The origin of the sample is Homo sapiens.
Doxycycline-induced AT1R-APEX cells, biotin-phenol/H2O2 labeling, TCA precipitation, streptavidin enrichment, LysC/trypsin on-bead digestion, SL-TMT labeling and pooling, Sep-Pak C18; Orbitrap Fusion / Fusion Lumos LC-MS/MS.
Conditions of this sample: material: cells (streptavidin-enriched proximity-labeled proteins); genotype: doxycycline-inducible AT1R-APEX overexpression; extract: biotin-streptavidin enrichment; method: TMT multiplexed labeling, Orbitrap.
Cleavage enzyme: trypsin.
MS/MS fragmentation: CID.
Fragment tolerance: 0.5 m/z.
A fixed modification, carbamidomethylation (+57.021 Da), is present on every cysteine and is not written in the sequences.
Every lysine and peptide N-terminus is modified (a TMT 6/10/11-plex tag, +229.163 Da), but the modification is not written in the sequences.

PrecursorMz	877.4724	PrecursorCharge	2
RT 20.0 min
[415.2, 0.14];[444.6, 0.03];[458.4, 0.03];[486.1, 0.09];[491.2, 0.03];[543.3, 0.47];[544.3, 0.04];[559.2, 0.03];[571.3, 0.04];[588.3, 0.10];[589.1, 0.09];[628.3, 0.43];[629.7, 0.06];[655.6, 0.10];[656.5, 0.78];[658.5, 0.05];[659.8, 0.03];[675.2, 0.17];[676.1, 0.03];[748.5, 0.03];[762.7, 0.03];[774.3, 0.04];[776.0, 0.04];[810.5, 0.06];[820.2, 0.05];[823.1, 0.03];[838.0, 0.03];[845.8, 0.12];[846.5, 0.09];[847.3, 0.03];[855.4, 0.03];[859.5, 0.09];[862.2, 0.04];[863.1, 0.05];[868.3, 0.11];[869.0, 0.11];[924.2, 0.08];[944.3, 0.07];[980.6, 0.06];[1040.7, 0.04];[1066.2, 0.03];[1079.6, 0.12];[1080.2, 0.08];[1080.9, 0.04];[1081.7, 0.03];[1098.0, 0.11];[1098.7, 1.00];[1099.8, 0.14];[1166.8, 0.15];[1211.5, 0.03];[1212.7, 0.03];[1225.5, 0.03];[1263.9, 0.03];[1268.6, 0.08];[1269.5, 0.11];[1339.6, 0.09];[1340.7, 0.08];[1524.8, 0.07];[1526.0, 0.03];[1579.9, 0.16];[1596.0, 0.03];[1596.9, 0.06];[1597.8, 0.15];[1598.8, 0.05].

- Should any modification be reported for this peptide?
  Modifications to report: none.

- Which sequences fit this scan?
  {"GQAGLPGGLVSPGSGDR": "near certain, 99%"}

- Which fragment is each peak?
  y5 = 491.2 | y6 = 588.3 | y7 = 675.2 | y8 = 774.3 | y10 = 944.3 | y12 = 1098.7 | y13 = 1211.5 | y14 = 1268.6 | y15 = 1339.6 | b2 = 415.2 | b3 = 486.1 | b4 = 543.3 | b5 = 656.5 | b7 = 810.5 | b9 = 980.6 | b10 = 1079.6 | b11 = 1166.8 | b12 = 1263.9 | b16 = 1579.9 | y6-NH3 = 571.3 | a3 = 458.4 | a5 = 628.3 | precursor-H2O++ = 868.3 | b4 13C = 544.3 | y7 13C = 676.1 | y12 13C = 1099.8 | y15 13C = 1340.7

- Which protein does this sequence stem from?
  Junctional cadherin 5-associated protein (JCAD, Q9P266), residues 1294 to 1310.

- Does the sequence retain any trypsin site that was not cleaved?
  No.